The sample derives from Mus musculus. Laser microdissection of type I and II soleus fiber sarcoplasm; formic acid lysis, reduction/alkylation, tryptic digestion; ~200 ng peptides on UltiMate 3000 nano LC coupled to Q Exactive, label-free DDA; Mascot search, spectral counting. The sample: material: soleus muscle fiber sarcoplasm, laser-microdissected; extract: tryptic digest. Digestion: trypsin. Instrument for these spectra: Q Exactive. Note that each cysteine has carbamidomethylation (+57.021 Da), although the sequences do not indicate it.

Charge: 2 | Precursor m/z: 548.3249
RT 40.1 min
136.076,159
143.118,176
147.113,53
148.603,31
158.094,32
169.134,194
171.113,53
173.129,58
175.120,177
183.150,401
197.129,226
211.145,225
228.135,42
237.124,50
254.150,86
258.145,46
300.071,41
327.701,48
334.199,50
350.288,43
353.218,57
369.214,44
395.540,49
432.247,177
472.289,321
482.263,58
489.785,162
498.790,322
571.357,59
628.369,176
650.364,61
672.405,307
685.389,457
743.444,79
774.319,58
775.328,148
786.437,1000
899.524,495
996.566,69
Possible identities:
* VPLTGPVK(fo)EK, 0.90
Chemical formula: C50H86N12O15
Monoisotopic mass: 1094.6336 Da
From protein: Sarcoplasmic/endoplasmic reticulum calcium ATPase 1 (Atp2a1, Q8R429)
Residues: 535-544
Precursor neutral mass: 1094.635 Da
Stretches of unproven order: P6-V7, K8-E9
Annotation:
m/z 147.113: y1 +K
m/z 432.247: y3 +K(fo)E
m/z 628.369: y5 +PV
m/z 685.389: y6 +G
m/z 786.437: y7 +T
m/z 899.524: y8 +L
m/z 996.566: y9 +P
m/z 498.790: y9(2+)
m/z 197.129: b2 +VP
m/z 258.145: y2-H2O
m/z 489.785: y9-H2O(2+)
m/z 169.134: a2
m/z 183.150: internal-PL-CO
m/z 211.145: internal-PL
m/z 254.150: internal-GPV
m/z 353.218: internal-PVK(fo)
m/z 369.214: internal-PLTG
m/z 482.263: internal-PVK(fo)E